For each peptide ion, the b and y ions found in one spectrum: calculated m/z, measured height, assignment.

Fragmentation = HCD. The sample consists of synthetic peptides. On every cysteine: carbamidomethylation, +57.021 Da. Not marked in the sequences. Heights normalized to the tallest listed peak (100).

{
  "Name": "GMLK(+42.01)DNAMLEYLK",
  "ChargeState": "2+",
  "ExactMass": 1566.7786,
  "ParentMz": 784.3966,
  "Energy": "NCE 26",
  "x": [147.113, 189.069, 260.197, 302.153, 423.260, 472.259, 552.303, 587.286, 633.824, 665.387, 690.366, 755.886, 772.366, 796.427, 867.464, 903.406, 981.507, 1016.490, 1096.534, 1145.533, 1266.640, 1379.724, 1421.680],
  "I": [10, 19, 13, 15, 17, 11, 15, 6, 29, 15, 55, 4, 3, 17, 17, 1, 27, 1, 100, 3, 48, 12, 1],
  "ion": ["y1", "b2", "y2", "b3", "y3", "b4", "y4", "b5", "y10^2", "y5", "y11^2", "y12^2", "b7", "y6", "y7", "b8", "y8", "b9", "y9", "b10", "y10", "y11", "b12"]
}

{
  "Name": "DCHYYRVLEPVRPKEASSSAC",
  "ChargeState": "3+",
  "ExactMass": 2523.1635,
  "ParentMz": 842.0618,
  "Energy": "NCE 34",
  "x": [179.048, 250.086, 276.065, 337.118, 413.124, 448.179, 497.714, 554.256, 576.187, 618.777, 794.888, 907.462, 971.983, 974.999, 1007.502, 1051.018, 1056.531, 1094.534, 1125.060, 1138.050, 1173.568, 1236.547],
  "I": [100, 19, 2, 2, 7, 6, 3, 3, 2, 6, 4, 2, 3, 1, 2, 1, 2, 2, 5, 3, 4, 4],
  "ion": ["y1", "y2", "b2", "y3", "b3", "b6^2", "b7^2", "b8^2", "b4", "b9^2", "b12^2", "b14^2", "b15^2", "y17^2", "b16^2", "b17^2", "y18^2", "b18^2", "y19^2", "b19^2", "b20^2", "b9"]
}

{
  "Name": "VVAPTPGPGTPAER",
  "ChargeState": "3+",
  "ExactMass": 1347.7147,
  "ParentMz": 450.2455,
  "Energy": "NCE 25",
  "x": [175.119, 199.144, 236.629, 270.181, 364.190, 375.199, 441.227, 468.282, 472.251, 575.796, 622.356, 784.395, 881.448],
  "I": [8, 100, 2, 25, 5, 5, 8, 2, 8, 2, 2, 2, 5],
  "ion": ["y1", "b2", "y4^2", "b3", "y7^2", "y3", "y9^2", "b5", "y4", "y12^2", "b7", "y8", "y9"]
}

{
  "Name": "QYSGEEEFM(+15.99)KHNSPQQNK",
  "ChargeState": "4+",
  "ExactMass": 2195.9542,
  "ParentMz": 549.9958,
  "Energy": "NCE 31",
  "x": [147.113, 261.156, 292.129, 307.666, 351.182, 389.214, 458.891, 476.733, 501.905, 517.273, 540.781, 544.919, 565.225, 587.934, 606.941, 614.326, 635.951, 687.833, 690.306, 701.358, 752.354, 815.401, 816.875, 881.397, 909.907, 952.460, 1080.554],
  "I": [12, 16, 5, 34, 3, 11, 7, 12, 7, 5, 15, 12, 3, 15, 48, 100, 71, 52, 3, 22, 32, 19, 27, 10, 10, 11, 3],
  "ion": ["y1", "y2", "b2", "y5^2", "y6^2", "y3", "y11^3", "y8^2", "y12^3", "y4", "y9^2", "y13^3", "b5", "y14^3", "y15^3", "y5", "y16^3", "y11^2", "y17^3", "y6", "y12^2", "y7", "y13^2", "y14^2", "y15^2", "y8", "y9"]
}

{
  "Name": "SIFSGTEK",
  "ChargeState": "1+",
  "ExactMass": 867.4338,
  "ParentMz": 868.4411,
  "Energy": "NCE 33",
  "x": [147.113, 201.123, 276.155, 348.192, 377.203, 434.225, 435.224, 492.245, 521.257, 593.293, 668.325],
  "I": [30, 34, 25, 23, 35, 55, 5, 5, 100, 6, 100],
  "ion": ["y1", "b2", "y2", "b3", "y3", "y4", "b4", "b5", "y5", "b6", "y6"]
}

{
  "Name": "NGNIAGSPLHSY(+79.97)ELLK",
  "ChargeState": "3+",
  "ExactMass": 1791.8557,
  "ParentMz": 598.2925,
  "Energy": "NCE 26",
  "x": [147.113, 172.072, 187.144, 260.197, 286.115, 399.199, 485.226, 590.294, 633.810, 662.321, 697.839, 754.381, 811.403, 832.385, 839.914, 969.444],
  "I": [12, 11, 5, 7, 18, 6, 5, 17, 6, 48, 100, 41, 13, 12, 8, 7],
  "ion": ["y1", "b2", "y3^2", "y2", "b3", "b4", "y7^2", "y9^2", "y10^2", "y11^2", "y12^2", "y13^2", "y14^2", "y6", "y15^2", "y7"]
}

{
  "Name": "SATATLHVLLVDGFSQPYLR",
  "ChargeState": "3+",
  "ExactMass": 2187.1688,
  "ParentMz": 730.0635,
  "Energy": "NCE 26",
  "x": [159.076, 175.119, 274.663, 288.203, 382.208, 504.298, 548.319, 553.832, 639.856, 676.378, 763.410, 781.420, 894.504, 910.478, 967.500, 1007.588, 1015.557, 1082.526, 1106.657, 1181.595, 1221.684, 1278.705],
  "I": [4, 15, 11, 4, 4, 4, 100, 3, 4, 23, 60, 18, 35, 15, 34, 52, 11, 56, 22, 6, 10, 21],
  "ion": ["b2", "y1", "y4^2", "y2", "y6^2", "b10^2", "y4", "b11^2", "b13^2", "y5", "y6", "b8", "b9", "y7", "y8", "b10", "y18^2", "y9", "b11", "y10", "b12", "b13"]
}

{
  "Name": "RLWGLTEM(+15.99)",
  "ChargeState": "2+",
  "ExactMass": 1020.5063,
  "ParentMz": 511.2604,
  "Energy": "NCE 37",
  "x": [166.053, 270.192, 295.096, 396.144, 456.272, 513.293, 626.377, 727.425, 856.468],
  "I": [100, 11, 8, 5, 11, 40, 43, 22, 34],
  "ion": ["y1", "b2", "y2", "y3", "b3", "b4", "b5", "b6", "b7"]
}

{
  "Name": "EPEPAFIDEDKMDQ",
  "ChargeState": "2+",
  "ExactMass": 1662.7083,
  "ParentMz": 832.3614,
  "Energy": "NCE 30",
  "x": [147.076, 227.103, 262.103, 356.145, 393.144, 453.198, 521.239, 524.235, 636.266, 654.792, 671.304, 765.308, 767.840, 784.388, 880.335, 993.419, 1140.488, 1211.525, 1308.578, 1437.620],
  "I": [41, 100, 21, 10, 7, 3, 24, 5, 24, 53, 5, 27, 5, 3, 88, 63, 52, 14, 42, 3],
  "ion": ["y1", "b2", "y2", "b3", "y3", "b4", "y4", "b5", "y5", "y11^2", "b6", "y6", "y13^2", "b7", "y7", "y8", "y9", "y10", "y11", "y12"]
}

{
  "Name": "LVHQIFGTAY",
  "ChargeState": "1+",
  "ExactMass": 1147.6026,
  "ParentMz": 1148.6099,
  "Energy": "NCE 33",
  "x": [350.219, 478.277, 558.256, 591.361, 738.430, 795.451, 799.398, 896.499, 936.457, 967.536],
  "I": [57, 100, 2, 52, 17, 7, 1, 7, 12, 5],
  "ion": ["b3", "b4", "y5", "b5", "b6", "b7", "y7", "b8", "y8", "b9"]
}

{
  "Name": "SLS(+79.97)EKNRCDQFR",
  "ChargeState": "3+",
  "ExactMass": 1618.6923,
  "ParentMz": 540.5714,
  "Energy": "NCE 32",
  "x": [175.119, 201.123, 322.187, 441.206, 450.246, 498.227, 562.275, 565.273, 626.796, 710.295, 725.304],
  "I": [10, 13, 3, 90, 24, 38, 41, 4, 100, 12, 5],
  "ion": ["y1", "b2", "y2", "y6^2", "y3", "y7^2", "y8^2", "y4", "y9^2", "y10^2", "y5"]
}

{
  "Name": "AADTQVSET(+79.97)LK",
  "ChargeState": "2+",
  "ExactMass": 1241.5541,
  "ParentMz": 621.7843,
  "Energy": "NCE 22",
  "x": [143.081, 147.113, 258.108, 359.156, 487.215, 493.234, 550.747, 570.253, 586.283, 657.286, 756.354, 884.412, 985.460, 1100.487],
  "I": [26, 16, 27, 24, 27, 15, 22, 10, 54, 100, 84, 21, 38, 47],
  "ion": ["b2", "y1", "b3", "b4", "b5", "y8^2", "y9^2", "y4", "b6", "y5", "y6", "y7", "y8", "y9"]
}